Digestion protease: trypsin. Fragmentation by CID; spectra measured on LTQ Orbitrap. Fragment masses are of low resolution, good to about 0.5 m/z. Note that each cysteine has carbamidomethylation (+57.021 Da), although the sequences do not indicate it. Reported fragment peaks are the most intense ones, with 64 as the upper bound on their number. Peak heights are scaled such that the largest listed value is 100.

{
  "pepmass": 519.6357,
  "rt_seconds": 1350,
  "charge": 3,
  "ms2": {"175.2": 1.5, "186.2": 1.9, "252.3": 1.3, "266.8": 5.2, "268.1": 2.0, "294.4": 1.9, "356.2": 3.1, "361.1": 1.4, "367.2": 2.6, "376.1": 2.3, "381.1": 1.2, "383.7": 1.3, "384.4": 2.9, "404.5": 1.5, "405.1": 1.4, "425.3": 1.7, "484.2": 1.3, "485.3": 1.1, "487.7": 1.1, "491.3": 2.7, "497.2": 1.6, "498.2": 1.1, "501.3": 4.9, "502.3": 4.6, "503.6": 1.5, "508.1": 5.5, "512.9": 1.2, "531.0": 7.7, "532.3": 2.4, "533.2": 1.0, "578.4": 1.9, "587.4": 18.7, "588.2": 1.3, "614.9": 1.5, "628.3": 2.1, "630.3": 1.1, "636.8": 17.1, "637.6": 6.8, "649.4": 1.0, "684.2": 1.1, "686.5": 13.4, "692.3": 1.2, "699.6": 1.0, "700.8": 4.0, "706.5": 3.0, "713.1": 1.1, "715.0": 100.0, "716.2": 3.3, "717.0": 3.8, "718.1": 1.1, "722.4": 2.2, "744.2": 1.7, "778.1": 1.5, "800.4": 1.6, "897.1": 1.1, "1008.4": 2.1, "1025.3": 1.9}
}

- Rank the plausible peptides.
  - KGVVLSLVNDRNSR, 99%

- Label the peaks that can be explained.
  y4 2+	266.8
b3-NH3	268.1
b4-NH3	367.2
y3	376.1
b4	384.4
y9 2+	531.0
y4	532.3
y4 isotope	533.2
y10 2+	587.4
y11 2+	636.8
y12 2+	686.5
y13 2+	715.0

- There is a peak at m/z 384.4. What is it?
  The m/z 384.4 peak is b4, meaning the first 4 residues (KGVV), charge 1+.

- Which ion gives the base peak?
  At m/z 715.0: y13 2+, corresponding to the last 13 residues (GVVLSLVNDRNSR), charge 2+.